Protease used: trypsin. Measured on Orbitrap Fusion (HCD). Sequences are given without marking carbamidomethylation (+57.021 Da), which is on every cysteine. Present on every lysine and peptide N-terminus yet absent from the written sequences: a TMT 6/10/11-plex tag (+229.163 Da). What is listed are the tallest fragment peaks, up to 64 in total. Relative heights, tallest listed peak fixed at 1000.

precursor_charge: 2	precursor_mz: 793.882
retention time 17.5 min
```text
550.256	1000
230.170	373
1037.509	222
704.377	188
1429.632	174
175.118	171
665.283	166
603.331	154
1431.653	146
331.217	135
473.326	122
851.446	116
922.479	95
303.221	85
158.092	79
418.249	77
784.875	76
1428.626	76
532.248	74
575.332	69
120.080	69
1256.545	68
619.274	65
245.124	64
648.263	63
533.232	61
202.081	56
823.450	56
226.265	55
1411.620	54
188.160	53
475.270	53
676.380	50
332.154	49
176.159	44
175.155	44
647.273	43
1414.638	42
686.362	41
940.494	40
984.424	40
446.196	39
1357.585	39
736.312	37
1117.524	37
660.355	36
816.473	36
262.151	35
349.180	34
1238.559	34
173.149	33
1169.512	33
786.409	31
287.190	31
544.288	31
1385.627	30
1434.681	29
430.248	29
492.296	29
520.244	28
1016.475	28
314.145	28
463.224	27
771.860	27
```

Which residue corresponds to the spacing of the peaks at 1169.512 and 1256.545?
Taking the difference yields 87.033, in agreement with serine (S), residue mass 87.032.

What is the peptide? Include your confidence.
#1 TSGQTFAN[+0.9840]SNSSR - confident

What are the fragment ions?
Imm-F 120.08; y1-NH3 158.09; y1 175.12; int. SN 202.08; tag ion 230.17; y2-NH3 245.12; y2 262.15; a1 303.22; b1 331.22; y3-NH3 332.15; y3 349.18; b2 418.25; y4-NH3 446.20; y4 463.22; b3 475.27; y5-H2O 532.25; y5-NH3 533.23; y5 550.26; a4 575.33; b4 603.33; y6-H2O 647.27; y6-NH3 648.26; y6 665.28; a5 676.38; b5-H2O 686.36; b5 704.38; y7 736.31; p-H2O(2+) 784.88; a6 823.45; b6 851.45; b7 922.48; y9 984.42; b8 1037.51; y11 1169.51; y12 1256.55

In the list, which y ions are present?
y1, y2, y3, y4, y5, y6, y7, y9, y11 and y12.

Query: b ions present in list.
b1, b2, b3, b4, b5, b6, b7 and b8.

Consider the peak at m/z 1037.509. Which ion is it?
The peak at m/z 1037.509 is assigned to b8, which represents the first 8 residues (TSGQTFAN), charge 1+.

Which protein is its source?
Kinesin-like protein KIF2C (KIF2C, Q99661), residues 457 to 469.